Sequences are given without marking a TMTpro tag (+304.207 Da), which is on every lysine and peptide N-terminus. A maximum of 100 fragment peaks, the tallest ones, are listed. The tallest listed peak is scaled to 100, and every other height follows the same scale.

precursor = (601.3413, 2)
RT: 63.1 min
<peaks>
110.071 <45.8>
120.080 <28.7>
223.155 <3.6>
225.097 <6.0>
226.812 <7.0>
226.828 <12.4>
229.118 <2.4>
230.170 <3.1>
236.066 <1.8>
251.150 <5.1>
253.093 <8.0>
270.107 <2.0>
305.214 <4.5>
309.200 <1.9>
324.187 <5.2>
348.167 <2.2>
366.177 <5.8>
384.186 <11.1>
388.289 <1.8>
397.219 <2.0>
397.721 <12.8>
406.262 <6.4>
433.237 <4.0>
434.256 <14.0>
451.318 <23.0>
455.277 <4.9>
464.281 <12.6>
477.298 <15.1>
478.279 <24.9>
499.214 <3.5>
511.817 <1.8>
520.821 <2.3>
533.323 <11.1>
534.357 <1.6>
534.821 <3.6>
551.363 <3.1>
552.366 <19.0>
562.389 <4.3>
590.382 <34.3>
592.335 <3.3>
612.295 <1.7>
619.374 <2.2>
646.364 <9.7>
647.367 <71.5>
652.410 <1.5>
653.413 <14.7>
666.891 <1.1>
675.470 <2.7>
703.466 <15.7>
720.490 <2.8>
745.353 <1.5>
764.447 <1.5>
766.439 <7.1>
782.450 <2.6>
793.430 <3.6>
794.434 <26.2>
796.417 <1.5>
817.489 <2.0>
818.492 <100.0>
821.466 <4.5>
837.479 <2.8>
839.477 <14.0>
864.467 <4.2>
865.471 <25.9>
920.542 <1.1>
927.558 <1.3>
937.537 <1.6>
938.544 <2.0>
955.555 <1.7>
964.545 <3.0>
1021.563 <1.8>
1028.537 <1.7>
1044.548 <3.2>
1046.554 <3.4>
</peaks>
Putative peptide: TALIDHLD
Assignment confidence: almost certain, 99%
Mods: only the fixed ones; Formula: C47[13C]7H89N11[15N]2O17; Precursor error: +0.5 ppm; Share of listed intensity explained: 41%; Bond coverage: 7 of 7; Termini: one end was not made by the enzyme; Residues whose order the peaks leave open: none
Peak labels: 110.071: imm H | 229.118: y2-H2O | 305.214: tag ion | 366.177: y3-H2O | 384.186: y3 | 406.262: b1 | 477.298: b2 | 478.279: b6^2 | 499.214: y4 | 534.821: b7^2 | 562.389: a3 | 590.382: b3 | 592.335: p-H2O^2 | 612.295: y5 | 675.470: a4 | 703.466: b4 | 796.417: y7 | 818.492: b5 | 927.558: a6 | 937.537: b6-H2O | 955.555: b6

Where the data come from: The protein sample was treated with trypsin for digestion. Which instrument? Orbitrap Fusion Lumos.